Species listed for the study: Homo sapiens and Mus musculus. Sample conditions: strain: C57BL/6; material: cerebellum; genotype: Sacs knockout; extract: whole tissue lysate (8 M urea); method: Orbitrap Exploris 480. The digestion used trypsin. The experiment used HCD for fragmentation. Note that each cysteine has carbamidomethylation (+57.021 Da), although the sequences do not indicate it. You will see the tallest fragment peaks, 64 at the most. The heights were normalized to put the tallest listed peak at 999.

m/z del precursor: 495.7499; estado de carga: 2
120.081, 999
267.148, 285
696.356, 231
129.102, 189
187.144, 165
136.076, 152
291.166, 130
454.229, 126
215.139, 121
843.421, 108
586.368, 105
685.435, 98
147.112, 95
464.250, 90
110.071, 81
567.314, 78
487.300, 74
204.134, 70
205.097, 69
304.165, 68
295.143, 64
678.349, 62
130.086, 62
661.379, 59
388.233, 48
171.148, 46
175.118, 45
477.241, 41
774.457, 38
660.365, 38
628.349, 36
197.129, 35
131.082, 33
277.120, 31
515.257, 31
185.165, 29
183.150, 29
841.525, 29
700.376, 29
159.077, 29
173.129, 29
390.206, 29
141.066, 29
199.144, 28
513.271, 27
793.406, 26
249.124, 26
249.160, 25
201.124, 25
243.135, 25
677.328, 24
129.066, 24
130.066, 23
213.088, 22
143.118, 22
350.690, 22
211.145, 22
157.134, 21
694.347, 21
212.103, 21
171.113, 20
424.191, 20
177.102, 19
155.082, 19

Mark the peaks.
- y1 +K, 147.11
- y2 +G, 204.13
- y3 +S, 291.17
- y4 +Y, 454.23
- y5 +I, 567.31
- y6 +E, 696.36
- y7 +F, 843.42
- b2 +FF, 295.14
- y1-H2O, 129.10
- y1-NH3, 130.09
- y6-H2O, 678.35
- a2, 267.15
- EI-CO internal, 215.14
- EI internal, 243.14
- FE-CO internal, 249.12
- FE internal, 277.12
- immonium F, 120.08
- immonium Y, 136.08

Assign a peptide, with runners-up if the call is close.
FFEIYSGK
Reliability: 99%
Other possibilities: none

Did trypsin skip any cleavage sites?
None present.

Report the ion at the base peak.
The peak at m/z 120.081 is assigned to immonium F, which represents the immonium ion of phenylalanine.

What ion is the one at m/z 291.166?
m/z: 291.166 | Ion: y3 | Description: the last 3 residues (SGK), charge 1+